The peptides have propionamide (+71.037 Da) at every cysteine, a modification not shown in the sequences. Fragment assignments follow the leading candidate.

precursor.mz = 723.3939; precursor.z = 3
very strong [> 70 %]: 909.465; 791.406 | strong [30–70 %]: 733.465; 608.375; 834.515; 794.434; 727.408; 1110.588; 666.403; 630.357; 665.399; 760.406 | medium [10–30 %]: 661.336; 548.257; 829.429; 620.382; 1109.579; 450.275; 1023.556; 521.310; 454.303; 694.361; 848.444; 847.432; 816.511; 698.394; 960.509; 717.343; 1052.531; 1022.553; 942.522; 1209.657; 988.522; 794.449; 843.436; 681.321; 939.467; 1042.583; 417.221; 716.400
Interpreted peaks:
450.275	b5-18
454.303	y4
608.375	y6
661.336	int PATFML
665.399	y7
698.394	b7-18
716.400	b7
791.406	y15-18(2+)
794.434	y8
829.429	b8-18
847.432	b8
909.465	y9
942.522	b9-18
960.509	b9
1022.553	y10
1109.579	y11
1110.588	y11+i
Candidates, best first:
  LSVPATFMLVSLDEGPGPPIK - confident
Mods: none; Precursor mass error: -0.0 ppm; Intensity explained: 53%; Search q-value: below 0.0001; Species: Homo sapiens; Residues the ladder does not order: L1-F7, P16-G17, P18-K21

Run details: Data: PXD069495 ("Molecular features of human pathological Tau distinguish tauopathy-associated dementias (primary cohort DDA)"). Sample origin: Homo sapiens. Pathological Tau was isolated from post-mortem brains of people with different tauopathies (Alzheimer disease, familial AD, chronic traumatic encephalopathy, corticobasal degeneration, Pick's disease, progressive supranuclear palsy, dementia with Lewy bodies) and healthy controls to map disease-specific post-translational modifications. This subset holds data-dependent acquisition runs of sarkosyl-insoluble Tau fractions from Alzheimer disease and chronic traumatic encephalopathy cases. Sample conditions: material: cerebral cortex; clinical group: Alzheimer disease; extract: sarkosyl-insoluble fraction. Proteolysis was carried out with trypsin. Note that the instrument was timsTOF Pro.